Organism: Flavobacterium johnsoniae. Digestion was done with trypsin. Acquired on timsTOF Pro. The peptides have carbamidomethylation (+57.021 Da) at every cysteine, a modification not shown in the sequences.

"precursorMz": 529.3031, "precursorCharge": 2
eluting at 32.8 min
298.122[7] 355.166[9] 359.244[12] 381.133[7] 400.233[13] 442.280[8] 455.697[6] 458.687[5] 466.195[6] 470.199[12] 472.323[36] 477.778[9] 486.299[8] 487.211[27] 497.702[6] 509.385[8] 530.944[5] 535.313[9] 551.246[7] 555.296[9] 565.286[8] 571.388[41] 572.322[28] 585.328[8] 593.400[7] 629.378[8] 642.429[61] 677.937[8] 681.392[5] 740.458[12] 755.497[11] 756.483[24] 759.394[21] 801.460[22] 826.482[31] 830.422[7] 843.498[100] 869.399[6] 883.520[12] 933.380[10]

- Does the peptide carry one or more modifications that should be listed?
  No modifications to list.

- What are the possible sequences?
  {"DVSNAVIAIR": "99%"}

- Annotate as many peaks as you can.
  m/z 359.244: y(3)
m/z 472.323: y(4)
m/z 571.388: y(5)
m/z 642.429: y(6)
m/z 756.483: y(7)
m/z 843.498: y(8)
m/z 487.211: b(5)
m/z 826.482: y(8)-NH3

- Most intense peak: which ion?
  The peak at m/z 843.498 is the ion y(8), which here means the last 8 residues (SNAVIAIR), charge 1+.

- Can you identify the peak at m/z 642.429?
  The ion observed at m/z 642.429 is y(6). It represents the last 6 residues (AVIAIR), charge 1+.

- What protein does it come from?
  UDP-N-acetylenolpyruvoylglucosamine reductase (murB, A5FNG4), residues 213 to 222.